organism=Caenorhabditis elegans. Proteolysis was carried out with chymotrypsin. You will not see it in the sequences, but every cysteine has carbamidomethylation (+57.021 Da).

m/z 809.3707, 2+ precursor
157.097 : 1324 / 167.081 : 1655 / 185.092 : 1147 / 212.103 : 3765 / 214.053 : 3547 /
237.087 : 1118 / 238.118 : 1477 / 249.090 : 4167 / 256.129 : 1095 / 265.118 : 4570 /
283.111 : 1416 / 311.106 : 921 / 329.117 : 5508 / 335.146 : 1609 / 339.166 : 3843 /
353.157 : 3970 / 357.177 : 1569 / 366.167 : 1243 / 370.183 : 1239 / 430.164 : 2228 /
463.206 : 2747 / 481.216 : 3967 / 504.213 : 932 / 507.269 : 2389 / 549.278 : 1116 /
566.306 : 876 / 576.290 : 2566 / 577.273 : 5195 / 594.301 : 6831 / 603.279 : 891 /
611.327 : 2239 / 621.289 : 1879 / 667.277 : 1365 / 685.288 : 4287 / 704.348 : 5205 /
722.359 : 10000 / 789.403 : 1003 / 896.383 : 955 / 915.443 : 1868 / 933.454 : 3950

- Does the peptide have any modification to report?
  Yes. The peptide carries the following: oxidation on M13.

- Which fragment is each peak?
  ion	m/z
b6	722.359
b5	594.301
y2	329.117
b6-H2O	704.348
b5-NH3	577.273
y2-CH4SO	265.118
y6	685.288
internal TM[Oxidation]	249.090
b3	353.157
b4	481.216
b8	933.454
internal PN	212.103
b4-H2O	463.206
b5-H2O	576.290
internal HQLQ	507.269
y3	430.164
y6-CH4SO	621.289
b8-H2O	915.443
internal PS-H2O	167.081
b3-H2O	335.146
internal PSAT	357.177
internal PSA-H2O	238.118
y6-H2O	667.277
internal PS-CO	157.097
y3-CH4SO	366.167
internal PS	185.092
internal PSA	256.129
y8	896.383
internal PSATM[Oxidation]	504.213
y2-H2O	311.106
a5	566.306

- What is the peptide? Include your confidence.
  QSHQLQPNPSATM[Oxidation]Y
Estimated confidence: almost certain

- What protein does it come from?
  High mobility group protein 1.2 (hmg-1.2, Q09390), residues 20 to 33.

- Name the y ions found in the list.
  y2, y3, y6 and y8.

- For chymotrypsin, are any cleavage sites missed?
  Cleavage did not occur after L5; the total is 1.